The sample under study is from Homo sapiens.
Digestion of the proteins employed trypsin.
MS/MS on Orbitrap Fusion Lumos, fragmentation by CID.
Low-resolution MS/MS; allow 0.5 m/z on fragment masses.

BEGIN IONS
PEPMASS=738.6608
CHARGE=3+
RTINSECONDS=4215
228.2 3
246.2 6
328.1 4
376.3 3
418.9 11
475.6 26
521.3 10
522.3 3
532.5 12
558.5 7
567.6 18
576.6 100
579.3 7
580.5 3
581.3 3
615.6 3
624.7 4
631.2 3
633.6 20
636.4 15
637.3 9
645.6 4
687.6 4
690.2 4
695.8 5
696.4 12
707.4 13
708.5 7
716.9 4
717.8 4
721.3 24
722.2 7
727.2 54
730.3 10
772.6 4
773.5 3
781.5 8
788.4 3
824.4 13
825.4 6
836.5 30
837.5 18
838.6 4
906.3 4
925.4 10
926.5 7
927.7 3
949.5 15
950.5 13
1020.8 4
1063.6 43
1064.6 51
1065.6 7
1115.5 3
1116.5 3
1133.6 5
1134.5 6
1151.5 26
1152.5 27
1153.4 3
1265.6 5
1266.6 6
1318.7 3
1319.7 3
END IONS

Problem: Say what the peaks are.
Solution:
y2 246.2
b5(2+) 418.9
b6(2+) 475.6
y4 521.3
y4 M+1 522.3
b7(2+) 532.5
y10(2+) 576.6
b3 579.3
b3 M+1 580.5
y11(2+) 633.6
y5 636.4
b9(2+) 645.6
b10(2+) 695.8
b4 707.4
b4 M+1 708.5
y7 824.4
y7 M+1 825.4
b5 836.5
b5 M+1 837.5
y8 925.4
y8 M+1 926.5
b6 949.5
b7 1063.6
y10-NH3 1134.5
y10 1151.5
y11 1265.6

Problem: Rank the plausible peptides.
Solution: [TMT6plex]-MSMQELNPETSTDC[Carbamidomethyl]DAR
Confidence in the match: 0.99
Close rivals: none

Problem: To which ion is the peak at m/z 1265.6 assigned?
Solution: m/z 1265.6 is identified as y11, representing the last 11 residues (NPETSTDCDAR), charge 1+.

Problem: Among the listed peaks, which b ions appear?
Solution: b3, b4, b5, b6, b7, b9 and b10.

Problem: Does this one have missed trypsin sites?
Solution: None present.

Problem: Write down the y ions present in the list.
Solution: y2, y4, y5, y7, y8, y10 and y11.